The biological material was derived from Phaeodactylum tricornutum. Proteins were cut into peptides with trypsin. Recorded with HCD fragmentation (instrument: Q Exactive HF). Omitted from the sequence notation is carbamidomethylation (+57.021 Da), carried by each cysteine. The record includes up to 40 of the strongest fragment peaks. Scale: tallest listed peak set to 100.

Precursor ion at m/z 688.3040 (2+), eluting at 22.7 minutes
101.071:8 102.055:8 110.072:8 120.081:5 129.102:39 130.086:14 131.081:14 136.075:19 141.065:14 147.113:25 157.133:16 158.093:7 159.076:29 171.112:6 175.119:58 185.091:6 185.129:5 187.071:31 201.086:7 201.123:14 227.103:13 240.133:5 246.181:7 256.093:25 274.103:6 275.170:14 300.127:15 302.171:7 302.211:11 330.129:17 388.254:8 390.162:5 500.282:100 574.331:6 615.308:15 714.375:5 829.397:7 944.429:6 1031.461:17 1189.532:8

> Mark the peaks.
{"102.06": "Imm-E", "158.09": "y1-NH3+", "159.08": "a2+", "175.12": "y1+", "187.07": "b2+", "256.09": "b3-H2O+", "274.10": "b3+", "330.13": "int(DDV)", "500.28": "y4+", "615.31": "y5+", "714.38": "y6+", "829.40": "y7+", "944.43": "y8+", "1031.46": "y9+", "1189.53": "y11+"}

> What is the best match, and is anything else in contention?
GESASDDVDPIDR
Confidence in the match: near certain

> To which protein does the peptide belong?
SnoaL-like domain-containing protein (PHATRDRAFT_36197, B7G0N2), residues 63 to 75.

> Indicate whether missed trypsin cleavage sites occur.
It has none.